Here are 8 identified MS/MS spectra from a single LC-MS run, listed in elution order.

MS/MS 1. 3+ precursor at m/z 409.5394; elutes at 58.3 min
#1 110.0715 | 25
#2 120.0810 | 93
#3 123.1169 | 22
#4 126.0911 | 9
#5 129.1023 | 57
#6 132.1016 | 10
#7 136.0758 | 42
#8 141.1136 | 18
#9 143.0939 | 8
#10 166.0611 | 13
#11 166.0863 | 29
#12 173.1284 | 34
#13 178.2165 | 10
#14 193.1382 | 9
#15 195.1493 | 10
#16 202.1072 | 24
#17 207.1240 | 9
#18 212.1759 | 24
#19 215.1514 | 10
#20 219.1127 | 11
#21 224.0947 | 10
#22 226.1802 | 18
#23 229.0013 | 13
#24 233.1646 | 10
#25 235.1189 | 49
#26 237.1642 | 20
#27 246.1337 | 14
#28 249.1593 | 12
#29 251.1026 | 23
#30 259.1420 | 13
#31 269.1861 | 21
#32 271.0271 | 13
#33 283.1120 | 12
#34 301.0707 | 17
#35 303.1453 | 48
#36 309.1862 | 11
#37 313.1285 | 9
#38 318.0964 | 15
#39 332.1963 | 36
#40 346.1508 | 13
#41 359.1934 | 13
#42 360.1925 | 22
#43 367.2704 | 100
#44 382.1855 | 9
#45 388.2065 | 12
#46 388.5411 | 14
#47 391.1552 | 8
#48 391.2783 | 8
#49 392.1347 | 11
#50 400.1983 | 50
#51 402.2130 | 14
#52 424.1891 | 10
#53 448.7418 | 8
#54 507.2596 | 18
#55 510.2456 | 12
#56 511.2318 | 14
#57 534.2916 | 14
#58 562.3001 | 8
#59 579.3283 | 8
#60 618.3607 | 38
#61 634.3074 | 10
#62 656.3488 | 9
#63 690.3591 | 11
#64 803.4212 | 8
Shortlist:
  M[Oxidation]YIFKQPHF | 99%
Modifications: oxidation on M1
Theoretical neutral mass: 1225.5954 Da
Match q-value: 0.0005
Protein match: Phytanoyl-CoA dioxygenase domain-containing protein 1 (PHYHD1, Q5SRE7)
Taxon: Homo sapiens
Neutral mass: 1225.596 Da
Interpreted peaks:
110.07  Imm-H
120.08  Imm-F
136.08  Imm-Y
166.09  y(1)
283.11  a(2)
303.15  y(2)
360.19  b(3)-CH4SO
382.19  y(3)-H2O
388.21  prec-CH4SO^3
388.54  prec-CH4SO^3 iso1
400.20  y(3)
402.21  y(6)^2
424.19  b(3)
507.26  b(4)-CH4SO
510.25  y(4)-H2O
511.23  y(4)-NH3
656.35  y(5)
803.42  y(6)

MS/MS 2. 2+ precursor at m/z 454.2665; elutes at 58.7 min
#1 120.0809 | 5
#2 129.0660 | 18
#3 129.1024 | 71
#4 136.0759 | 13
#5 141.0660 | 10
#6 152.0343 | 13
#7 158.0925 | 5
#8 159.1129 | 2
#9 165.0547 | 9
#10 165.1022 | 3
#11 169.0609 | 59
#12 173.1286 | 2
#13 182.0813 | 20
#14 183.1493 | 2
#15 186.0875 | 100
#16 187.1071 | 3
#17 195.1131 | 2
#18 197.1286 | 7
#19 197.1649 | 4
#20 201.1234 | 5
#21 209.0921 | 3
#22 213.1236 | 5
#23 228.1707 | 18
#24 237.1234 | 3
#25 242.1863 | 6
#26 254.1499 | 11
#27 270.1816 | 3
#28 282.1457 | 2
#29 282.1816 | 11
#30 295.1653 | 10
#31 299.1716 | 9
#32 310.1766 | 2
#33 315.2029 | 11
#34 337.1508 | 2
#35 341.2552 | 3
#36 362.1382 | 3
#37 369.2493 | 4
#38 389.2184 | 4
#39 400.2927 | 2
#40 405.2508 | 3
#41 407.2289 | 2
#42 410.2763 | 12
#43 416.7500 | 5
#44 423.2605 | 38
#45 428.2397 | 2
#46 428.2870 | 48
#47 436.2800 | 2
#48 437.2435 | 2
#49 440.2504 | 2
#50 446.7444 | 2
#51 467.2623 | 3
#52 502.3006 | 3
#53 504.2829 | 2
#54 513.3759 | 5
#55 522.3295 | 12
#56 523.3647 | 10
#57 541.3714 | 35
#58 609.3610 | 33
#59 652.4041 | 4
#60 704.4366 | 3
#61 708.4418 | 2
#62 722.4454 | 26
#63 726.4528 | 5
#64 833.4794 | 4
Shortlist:
  GQLSVKLY | 99%
Modifications: none
Theoretical neutral mass: 906.5175 Da
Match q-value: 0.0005
Protein match: Complement component C8 gamma chain (C8G, P07360)
Taxon: Homo sapiens
Neutral mass: 906.518 Da
Interpreted peaks:
136.08  Imm-Y
158.09  a(2)
159.11  internal SV-CO
169.06  b(2)-NH3
173.13  internal LS-CO
182.08  y(1)
186.09  b(2)
187.11  internal SV
201.12  internal LS
228.17  internal VK
242.19  internal KL
282.15  b(3)-NH3
295.17  y(2)
299.17  b(3)
315.20  internal SVK
341.26  internal VKL
405.25  y(3)-H2O
416.75  y(7)-H2O^2
423.26  y(3)
428.29  internal LSVK
467.26  b(5)-H2O
522.33  y(4)
609.36  y(5)
704.44  y(6)-H2O
708.44  b(7)-H2O
722.45  y(6)
726.45  b(7)
833.48  y(7)-NH3

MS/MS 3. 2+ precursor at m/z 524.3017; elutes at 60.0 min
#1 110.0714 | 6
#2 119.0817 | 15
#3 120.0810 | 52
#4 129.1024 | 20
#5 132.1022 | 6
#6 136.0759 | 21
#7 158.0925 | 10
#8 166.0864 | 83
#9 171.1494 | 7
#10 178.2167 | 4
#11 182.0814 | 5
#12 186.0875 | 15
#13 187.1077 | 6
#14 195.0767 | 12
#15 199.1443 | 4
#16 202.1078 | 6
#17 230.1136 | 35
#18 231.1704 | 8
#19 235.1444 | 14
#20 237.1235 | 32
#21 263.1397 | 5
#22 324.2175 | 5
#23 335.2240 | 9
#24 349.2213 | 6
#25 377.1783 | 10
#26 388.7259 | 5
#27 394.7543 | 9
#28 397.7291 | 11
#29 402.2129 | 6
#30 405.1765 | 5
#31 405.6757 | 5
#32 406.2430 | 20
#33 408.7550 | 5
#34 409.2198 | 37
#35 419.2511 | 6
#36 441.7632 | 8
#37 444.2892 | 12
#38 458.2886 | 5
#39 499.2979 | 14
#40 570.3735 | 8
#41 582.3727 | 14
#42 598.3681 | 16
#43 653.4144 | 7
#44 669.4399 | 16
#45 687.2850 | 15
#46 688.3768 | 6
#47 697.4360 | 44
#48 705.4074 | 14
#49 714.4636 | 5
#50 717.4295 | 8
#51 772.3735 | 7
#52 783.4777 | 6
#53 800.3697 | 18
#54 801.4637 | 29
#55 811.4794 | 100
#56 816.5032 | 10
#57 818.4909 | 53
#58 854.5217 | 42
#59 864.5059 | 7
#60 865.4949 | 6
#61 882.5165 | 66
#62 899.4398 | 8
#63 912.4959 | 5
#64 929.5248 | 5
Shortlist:
  TQIRVVNAF | 99%
Modifications: none
Theoretical neutral mass: 1046.5873 Da
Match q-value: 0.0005
Protein match: Plasma membrane calcium-transporting ATPase 1 (ATP2B1, P20020)
Taxon: Homo sapiens
Neutral mass: 1046.589 Da
Interpreted peaks:
120.08  Imm-F
158.09  internal NA-CO
166.09  y(1)
171.15  internal VV-CO
186.09  internal NA
199.14  internal VV
230.11  b(2)
237.12  y(2)
349.22  b(6)^2
397.73  b(7)-NH3^2
406.24  b(7)^2
441.76  b(8)^2
499.30  b(4)
570.37  a(5)
598.37  b(5)
669.44  a(6)
688.38  y(6)-NH3
697.44  b(6)
705.41  y(6)
801.46  y(7)-NH3
811.48  b(7)
818.49  y(7)
854.52  a(8)
864.51  b(8)-H2O
865.49  b(8)-NH3
882.52  b(8)
929.52  y(8)-NH3

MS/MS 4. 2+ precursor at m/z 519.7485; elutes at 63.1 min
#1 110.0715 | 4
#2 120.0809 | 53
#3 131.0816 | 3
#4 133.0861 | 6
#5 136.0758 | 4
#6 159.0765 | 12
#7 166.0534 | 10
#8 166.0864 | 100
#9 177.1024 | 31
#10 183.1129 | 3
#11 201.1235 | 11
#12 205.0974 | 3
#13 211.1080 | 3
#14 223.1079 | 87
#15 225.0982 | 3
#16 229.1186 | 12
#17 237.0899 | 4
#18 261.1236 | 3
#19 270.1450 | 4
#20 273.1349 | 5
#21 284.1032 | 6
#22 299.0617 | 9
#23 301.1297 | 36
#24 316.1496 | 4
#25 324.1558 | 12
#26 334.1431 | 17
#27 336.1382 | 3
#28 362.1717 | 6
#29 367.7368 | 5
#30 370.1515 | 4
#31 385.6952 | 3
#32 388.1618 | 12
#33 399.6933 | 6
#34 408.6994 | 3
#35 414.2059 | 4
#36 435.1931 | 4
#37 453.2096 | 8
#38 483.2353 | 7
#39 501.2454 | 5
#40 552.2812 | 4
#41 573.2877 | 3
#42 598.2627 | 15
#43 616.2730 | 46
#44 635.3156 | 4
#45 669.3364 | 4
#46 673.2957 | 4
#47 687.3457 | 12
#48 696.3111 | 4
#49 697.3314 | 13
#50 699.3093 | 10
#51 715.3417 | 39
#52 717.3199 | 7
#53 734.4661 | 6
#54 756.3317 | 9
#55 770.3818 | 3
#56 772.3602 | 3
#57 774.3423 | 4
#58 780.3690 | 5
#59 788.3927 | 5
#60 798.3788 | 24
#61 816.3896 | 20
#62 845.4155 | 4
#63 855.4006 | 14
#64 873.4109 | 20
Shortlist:
  YHSLDVTGF | 99%
Modifications: none
Theoretical neutral mass: 1037.4818 Da
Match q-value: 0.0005
Protein match: UDP-glucuronosyltransferase 2B4 (UGT2B4, P06133)
Taxon: Homo sapiens
Neutral mass: 1037.482 Da
Interpreted peaks:
110.07  Imm-H
120.08  Imm-F
131.08  internal TG-CO
136.08  Imm-Y
159.08  internal TG
166.09  y(1)
183.11  internal SL-H2O
201.12  internal SL
205.10  y(2)-H2O
223.11  y(2)
225.10  internal HS
229.12  internal LD
273.13  a(2)
301.13  b(2)
316.15  internal SLD
324.16  y(3)
370.15  b(3)-H2O
388.16  b(3)
399.69  b(7)-H2O^2
408.70  b(7)^2
453.21  internal HSLD
483.24  b(4)-H2O
501.25  b(4)
598.26  b(5)-H2O
616.27  b(5)
687.35  a(6)
697.33  b(6)-H2O
715.34  b(6)
788.39  a(7)
798.38  b(7)-H2O
816.39  b(7)
845.42  a(8)
855.40  b(8)-H2O
873.41  b(8)

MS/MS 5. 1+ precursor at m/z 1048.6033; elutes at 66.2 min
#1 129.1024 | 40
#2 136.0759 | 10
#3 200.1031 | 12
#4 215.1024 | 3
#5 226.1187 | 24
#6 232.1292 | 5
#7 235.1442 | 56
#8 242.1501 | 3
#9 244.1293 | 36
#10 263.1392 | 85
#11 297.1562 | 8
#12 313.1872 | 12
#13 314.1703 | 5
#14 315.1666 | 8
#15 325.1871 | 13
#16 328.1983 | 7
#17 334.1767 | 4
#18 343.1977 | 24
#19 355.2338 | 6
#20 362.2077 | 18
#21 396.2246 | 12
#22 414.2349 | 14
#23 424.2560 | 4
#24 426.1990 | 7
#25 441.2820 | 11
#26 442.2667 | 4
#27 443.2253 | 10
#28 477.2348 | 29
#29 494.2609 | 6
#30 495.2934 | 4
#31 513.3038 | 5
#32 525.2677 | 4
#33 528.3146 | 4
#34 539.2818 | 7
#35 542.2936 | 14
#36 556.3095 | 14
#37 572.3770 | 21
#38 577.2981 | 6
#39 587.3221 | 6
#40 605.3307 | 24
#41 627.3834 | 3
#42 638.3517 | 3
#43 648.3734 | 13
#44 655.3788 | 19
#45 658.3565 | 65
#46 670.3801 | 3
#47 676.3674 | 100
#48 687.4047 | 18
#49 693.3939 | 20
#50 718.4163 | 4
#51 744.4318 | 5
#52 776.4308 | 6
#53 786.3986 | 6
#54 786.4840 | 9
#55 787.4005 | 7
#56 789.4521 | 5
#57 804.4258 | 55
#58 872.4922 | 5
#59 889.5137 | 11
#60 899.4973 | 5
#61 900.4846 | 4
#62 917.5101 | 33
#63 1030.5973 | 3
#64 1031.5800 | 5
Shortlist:
  YVVDKAQLL | 99%
Modifications: none
Theoretical neutral mass: 1047.5964 Da
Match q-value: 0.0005
Protein match: Sulfotransferase 2A1 (SULT2A1, Q06520)
Taxon: Homo sapiens
Neutral mass: 1047.596 Da
Interpreted peaks:
136.08  Imm-Y
200.10  internal AQ
215.10  internal VD
235.14  a(2)
242.15  internal QL
244.13  internal DK
263.14  b(2)
313.19  internal AQL
314.17  internal VVD
315.17  internal DKA
328.20  internal KAQ
343.20  internal VDK
355.23  y(3)-H2O
362.21  b(3)
414.23  internal VDKA
441.28  internal KAQL
442.27  internal VVDK
443.23  internal DKAQ
477.23  b(4)
572.38  y(5)
587.32  b(5)-H2O
605.33  b(5)
648.37  a(6)
658.36  b(6)-H2O
670.38  y(6)-NH3
676.37  b(6)
687.40  y(6)
776.43  a(7)
787.40  b(7)-NH3
804.43  b(7)
889.51  a(8)
899.50  b(8)-H2O
900.48  b(8)-NH3
917.51  b(8)
1030.60  prec-H2O
1031.58  prec-NH3

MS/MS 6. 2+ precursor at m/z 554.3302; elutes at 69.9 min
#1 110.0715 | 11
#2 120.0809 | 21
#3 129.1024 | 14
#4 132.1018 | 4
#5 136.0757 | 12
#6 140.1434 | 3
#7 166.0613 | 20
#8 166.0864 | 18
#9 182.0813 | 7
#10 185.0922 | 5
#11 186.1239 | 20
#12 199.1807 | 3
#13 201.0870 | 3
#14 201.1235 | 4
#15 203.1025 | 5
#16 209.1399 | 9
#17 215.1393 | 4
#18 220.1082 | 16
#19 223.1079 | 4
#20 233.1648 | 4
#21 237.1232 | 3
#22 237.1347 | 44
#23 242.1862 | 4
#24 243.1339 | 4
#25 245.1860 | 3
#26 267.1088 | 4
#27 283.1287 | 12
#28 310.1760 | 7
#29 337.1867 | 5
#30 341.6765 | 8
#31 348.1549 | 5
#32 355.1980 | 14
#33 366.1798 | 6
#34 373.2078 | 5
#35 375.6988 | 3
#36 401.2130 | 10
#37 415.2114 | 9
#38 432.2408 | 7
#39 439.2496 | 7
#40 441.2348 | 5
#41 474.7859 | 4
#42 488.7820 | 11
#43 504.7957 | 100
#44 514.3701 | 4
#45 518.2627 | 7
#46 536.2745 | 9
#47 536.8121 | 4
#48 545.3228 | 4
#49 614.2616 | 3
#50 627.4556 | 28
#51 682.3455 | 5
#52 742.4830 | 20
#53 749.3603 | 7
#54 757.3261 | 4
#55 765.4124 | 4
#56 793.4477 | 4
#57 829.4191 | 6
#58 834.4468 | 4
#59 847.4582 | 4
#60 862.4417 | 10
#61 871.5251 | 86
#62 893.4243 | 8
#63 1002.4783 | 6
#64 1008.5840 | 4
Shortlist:
  VHEDLRLLL | 99%
Modifications: none
Theoretical neutral mass: 1106.6448 Da
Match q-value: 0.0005
Protein match: Nucleolar protein 56 (NOP56, O00567)
Taxon: Homo sapiens
Neutral mass: 1106.646 Da
Interpreted peaks:
110.07  Imm-H
132.10  y(1)
209.14  a(2)
237.13  b(2)
245.19  y(2)
267.11  internal HE
366.18  b(3)
375.70  b(6)^2
432.24  b(7)^2
488.78  b(8)^2
504.80  y(8)^2
514.37  y(4)
545.32  prec-H2O^2
627.46  y(5)
742.48  y(6)
871.53  y(7)
1008.58  y(8)

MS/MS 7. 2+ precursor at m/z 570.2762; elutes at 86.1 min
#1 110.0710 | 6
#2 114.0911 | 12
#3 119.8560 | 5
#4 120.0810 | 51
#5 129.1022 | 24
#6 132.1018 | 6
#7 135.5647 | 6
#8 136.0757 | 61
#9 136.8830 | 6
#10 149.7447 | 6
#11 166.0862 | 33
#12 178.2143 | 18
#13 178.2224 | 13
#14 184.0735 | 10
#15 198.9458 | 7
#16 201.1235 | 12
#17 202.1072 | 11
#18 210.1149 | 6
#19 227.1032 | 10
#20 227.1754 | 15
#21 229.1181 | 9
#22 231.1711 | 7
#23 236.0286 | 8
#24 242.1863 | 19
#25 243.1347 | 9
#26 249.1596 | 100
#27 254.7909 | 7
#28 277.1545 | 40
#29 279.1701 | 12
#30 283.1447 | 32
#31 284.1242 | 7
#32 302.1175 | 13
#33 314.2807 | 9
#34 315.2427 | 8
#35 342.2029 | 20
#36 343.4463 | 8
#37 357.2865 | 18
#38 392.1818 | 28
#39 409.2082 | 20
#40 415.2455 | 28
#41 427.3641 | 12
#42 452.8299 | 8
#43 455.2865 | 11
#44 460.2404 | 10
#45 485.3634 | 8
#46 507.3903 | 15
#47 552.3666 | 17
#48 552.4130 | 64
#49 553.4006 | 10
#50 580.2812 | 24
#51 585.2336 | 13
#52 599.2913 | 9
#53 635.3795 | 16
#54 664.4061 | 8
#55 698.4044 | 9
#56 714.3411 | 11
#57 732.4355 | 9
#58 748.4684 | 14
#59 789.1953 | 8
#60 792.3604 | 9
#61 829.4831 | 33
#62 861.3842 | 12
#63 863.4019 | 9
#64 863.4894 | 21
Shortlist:
  LYAPDPGM[Oxidation]LF | 99%
Modifications: oxidation on M8
Theoretical neutral mass: 1138.5369 Da
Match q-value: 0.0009
Protein match: U8 snoRNA-decapping enzyme (NUDT16, Q96DE0)
Taxon: Homo sapiens
Neutral mass: 1138.538 Da
Interpreted peaks:
120.08  Imm-F
136.08  Imm-Y
166.09  y(1)
249.16  a(2)
277.15  b(2)
279.17  y(2)
284.12  internal APD
302.12  internal PGM[Oxidation]
580.28  y(5)
714.34  b(7)
792.36  y(7)
861.38  b(8)
863.40  y(8)

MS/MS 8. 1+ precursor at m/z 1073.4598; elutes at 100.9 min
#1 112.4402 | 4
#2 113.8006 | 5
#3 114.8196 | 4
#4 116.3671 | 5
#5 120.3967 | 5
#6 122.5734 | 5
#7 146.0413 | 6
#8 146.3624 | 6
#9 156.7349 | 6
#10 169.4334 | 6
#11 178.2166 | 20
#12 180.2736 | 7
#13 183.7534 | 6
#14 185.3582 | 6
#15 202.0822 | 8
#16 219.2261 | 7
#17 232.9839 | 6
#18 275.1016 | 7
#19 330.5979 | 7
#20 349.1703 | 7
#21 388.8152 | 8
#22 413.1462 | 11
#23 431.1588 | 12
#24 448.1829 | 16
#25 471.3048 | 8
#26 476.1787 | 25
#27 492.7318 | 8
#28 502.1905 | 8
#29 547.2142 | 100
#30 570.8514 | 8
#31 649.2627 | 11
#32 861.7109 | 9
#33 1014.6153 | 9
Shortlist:
  [Gln->pyro-Glu]-QYSNAFDVF | 90%
Modifications: cyclisation to pyroglutamate on the N-terminus
Theoretical neutral mass: 1072.4502 Da
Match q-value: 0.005
Protein match: Protein Tob1 (TOB1, P50616)
Taxon: Homo sapiens
Neutral mass: 1072.453 Da
Interpreted peaks:
275.10  b(2)
448.18  a(4)
476.18  b(4)
547.21  b(5)

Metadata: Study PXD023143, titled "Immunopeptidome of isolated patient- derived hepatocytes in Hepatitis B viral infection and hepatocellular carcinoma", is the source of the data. The sample was obtained from Homo sapiens. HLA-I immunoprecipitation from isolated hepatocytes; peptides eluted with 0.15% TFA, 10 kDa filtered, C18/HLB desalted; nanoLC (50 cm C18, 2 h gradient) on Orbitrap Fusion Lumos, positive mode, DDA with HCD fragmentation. Sample details: extract: HLA-I bound peptides (immunoprecipitation). The samples were not digested with a protease. The mass spectrometer used was Orbitrap Fusion Lumos, with HCD as the fragmentation method.